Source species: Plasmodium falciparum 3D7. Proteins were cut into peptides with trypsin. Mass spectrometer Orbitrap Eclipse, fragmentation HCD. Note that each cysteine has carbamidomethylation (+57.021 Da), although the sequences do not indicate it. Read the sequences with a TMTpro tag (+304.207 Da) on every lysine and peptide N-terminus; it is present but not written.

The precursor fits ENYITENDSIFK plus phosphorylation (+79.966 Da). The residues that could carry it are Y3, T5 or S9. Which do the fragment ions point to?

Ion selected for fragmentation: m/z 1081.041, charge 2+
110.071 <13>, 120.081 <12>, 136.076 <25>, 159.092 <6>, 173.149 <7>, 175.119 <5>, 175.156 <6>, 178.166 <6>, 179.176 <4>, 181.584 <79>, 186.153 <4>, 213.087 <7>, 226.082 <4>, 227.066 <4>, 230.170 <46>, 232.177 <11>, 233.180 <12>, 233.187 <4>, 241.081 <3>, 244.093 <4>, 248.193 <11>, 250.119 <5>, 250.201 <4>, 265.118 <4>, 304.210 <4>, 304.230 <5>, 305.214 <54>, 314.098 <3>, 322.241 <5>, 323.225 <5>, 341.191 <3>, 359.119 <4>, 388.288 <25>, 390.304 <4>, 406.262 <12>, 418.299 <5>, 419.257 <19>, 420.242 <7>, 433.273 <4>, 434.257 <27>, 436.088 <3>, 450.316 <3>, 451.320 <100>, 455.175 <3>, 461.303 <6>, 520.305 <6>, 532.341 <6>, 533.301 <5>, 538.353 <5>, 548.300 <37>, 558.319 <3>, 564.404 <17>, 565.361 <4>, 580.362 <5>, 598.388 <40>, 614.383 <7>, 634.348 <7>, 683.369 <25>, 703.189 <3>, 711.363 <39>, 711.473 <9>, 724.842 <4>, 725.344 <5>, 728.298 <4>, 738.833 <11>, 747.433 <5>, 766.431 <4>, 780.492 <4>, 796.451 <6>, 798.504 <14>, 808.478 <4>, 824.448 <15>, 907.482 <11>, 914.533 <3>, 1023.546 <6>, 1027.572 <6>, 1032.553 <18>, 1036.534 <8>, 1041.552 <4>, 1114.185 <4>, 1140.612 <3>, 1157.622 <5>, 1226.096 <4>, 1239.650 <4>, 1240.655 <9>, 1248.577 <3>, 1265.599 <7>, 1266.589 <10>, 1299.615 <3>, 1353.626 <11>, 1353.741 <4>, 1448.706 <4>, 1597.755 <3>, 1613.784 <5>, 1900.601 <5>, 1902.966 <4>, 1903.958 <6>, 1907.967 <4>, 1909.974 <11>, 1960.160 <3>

For b3 at 711.363 and b4 at 824.448, T5 gives a match and placement on Y3 gives none. Putting the modification on T5 matches y4 at 798.504 and y6 at 1027.572; putting it on S9 does not. The location is T5: ENYIT[+79.9663]ENDSIFK.

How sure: 99%
What each peak is:
451.320  y1
305.214  whole tag
598.388  y2
711.363  b3
548.300  b2
434.257  b1
136.076  imm(Y)
683.369  a3
824.448  b4
798.504  y4
120.081  imm(F)
406.262  a1
907.482  b5-H3PO4
711.473  y3
1036.534  b6-H3PO4
1265.599  b8-H3PO4
520.305  a2
796.451  a4
1027.572  y6
1613.784  y10
1239.650  y8-H3PO4
780.492  y4-H2O
359.119  int(END)